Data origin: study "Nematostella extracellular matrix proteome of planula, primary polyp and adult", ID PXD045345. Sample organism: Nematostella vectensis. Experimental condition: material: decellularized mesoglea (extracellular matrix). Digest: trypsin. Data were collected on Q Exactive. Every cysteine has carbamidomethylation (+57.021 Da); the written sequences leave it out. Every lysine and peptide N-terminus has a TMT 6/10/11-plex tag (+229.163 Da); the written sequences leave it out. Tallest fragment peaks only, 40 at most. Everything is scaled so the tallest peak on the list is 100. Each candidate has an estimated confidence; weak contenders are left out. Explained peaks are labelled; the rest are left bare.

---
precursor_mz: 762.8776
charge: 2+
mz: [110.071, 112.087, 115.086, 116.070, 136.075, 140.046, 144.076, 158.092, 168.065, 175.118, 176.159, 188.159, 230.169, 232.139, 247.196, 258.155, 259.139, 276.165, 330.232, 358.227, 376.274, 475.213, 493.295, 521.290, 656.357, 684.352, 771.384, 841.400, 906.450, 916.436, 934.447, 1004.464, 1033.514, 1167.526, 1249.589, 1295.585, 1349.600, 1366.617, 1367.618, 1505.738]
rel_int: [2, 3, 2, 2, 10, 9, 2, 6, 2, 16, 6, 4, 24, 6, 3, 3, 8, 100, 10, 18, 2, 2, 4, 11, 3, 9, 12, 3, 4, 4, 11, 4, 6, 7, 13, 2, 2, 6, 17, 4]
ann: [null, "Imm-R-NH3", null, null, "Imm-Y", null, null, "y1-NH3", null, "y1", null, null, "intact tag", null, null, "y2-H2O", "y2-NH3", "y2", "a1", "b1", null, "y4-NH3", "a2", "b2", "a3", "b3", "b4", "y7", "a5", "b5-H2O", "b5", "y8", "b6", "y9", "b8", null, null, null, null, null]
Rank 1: QYYSYVTDTR
Probability: 99%
Other possibilities: none found
Modified residues: only the fixed ones
Elemental formula: C66[13C]4H102N15[15N]O22
Monoisotopic mass: 1523.7459 Da
Error: -3.5 ppm
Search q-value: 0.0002
Protein's organism: Nematostella vectensis